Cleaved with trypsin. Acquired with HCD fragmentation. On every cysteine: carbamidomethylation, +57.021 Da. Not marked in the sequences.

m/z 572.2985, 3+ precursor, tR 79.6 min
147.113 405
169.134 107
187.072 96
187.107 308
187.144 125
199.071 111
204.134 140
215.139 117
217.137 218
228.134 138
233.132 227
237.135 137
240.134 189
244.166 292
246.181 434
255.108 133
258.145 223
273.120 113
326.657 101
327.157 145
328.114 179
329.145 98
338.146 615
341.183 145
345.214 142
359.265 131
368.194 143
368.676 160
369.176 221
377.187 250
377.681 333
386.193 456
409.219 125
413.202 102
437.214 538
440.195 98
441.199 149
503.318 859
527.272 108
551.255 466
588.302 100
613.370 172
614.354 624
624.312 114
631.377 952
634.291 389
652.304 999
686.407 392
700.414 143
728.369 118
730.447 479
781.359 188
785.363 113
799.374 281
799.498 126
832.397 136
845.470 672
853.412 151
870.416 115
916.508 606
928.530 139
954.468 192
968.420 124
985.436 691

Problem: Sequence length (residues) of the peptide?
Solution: Residue count: 16.

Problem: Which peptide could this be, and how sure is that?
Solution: AEHVNTFADVQGSIVK
Chance of being right: 99%

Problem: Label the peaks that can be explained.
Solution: 147.113 (y1+), 187.072 (int(AD)), 215.139 (y4-NH3++), 228.134 (int(VQ)), 237.135 (int(HV)), 240.134 (int(GSI-H2O)), 246.181 (y2+), 255.108 (int(QGS-H2O)), 258.145 (int(GSI)), 273.120 (int(QGS)), 326.657 (b6++), 338.146 (b3+), 359.265 (y3+), 409.219 (a4+), 437.214 (b4+), 503.318 (y5+), 551.255 (b5+), 613.370 (y6-H2O+), 614.354 (y6-NH3+), 624.312 (a6+), 631.377 (y6+), 634.291 (b6-H2O+), 652.304 (b6+), 730.447 (y7+), 781.359 (b7-H2O+), 799.374 (b7+), 845.470 (y8+), 870.416 (b8+), 916.508 (y9+), 968.420 (b9-NH3+), 985.436 (b9+)